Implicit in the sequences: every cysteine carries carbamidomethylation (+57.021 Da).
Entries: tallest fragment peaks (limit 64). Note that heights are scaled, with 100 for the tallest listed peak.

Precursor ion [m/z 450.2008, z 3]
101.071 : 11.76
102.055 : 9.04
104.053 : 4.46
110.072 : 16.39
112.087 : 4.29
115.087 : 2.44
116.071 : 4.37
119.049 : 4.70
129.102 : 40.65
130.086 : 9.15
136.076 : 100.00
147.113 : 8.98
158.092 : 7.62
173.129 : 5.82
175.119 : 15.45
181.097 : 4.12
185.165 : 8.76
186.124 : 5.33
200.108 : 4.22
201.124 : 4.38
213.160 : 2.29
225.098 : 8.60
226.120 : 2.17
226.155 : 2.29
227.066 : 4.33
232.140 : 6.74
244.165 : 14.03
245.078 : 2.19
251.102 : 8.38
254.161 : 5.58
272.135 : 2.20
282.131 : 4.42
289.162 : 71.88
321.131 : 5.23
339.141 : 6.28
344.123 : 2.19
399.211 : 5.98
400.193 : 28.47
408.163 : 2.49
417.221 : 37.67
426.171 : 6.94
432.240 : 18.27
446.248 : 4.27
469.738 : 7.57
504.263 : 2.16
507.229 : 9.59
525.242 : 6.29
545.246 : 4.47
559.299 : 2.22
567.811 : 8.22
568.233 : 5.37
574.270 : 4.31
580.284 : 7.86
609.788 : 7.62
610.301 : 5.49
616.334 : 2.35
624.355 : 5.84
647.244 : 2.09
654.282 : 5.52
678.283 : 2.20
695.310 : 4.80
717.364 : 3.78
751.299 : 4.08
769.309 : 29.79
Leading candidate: NSHSVEDYQGGR 0.99
Modifications: none; Chemical formula: C54H81N19O22; Mass error: +0.2 ppm; Explained intensity: 65%; Backbone bonds with an ion: 9 of 11; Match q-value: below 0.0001; Protein's organism: Nematostella vectensis
Assigned peaks: 175.119 [y1], 232.140 [y2], 289.162 [y3], 417.221 [y4], 580.284 [y5], 695.310 [y6], 339.141 [b3], 426.171 [b4], 525.242 [b5], 654.282 [b6], 769.309 [b7], 158.092 [y1-NH3], 272.135 [y3-NH3], 399.211 [y4-H2O], 400.193 [y4-NH3], 282.131 [y5-NH3 2+], 678.283 [y6-NH3], 321.131 [b3-H2O], 408.163 [b4-H2O], 507.229 [b5-H2O], 751.299 [b7-H2O], 225.098 [int SH], 227.066 [int ED-H2O], 245.078 [int ED], 101.071 [imm(Q)], 102.055 [imm(E)], 110.072 [imm(H)], 112.087 [imm(R-NH3)], 136.076 [imm(Y)]

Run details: Taxon: Nematostella vectensis. Digestion enzyme: trypsin. Instrument: Q Exactive, HCD.